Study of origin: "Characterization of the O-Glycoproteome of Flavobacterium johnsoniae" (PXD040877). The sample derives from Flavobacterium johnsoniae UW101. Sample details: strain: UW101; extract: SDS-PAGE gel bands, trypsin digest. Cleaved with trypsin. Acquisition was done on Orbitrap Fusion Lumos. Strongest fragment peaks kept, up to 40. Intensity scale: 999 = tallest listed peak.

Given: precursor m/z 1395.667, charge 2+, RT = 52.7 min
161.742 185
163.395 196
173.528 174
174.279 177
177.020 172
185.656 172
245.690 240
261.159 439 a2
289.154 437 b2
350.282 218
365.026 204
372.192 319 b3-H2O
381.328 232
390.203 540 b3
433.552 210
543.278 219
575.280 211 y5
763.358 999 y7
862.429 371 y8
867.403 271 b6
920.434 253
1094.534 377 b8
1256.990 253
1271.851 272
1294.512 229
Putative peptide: [Delta:H(2)C(2)]-VYTYQWNLYDLDNTLVSTGDQQK
Match confidence: 40%
Neutral mass: 2789.319 Da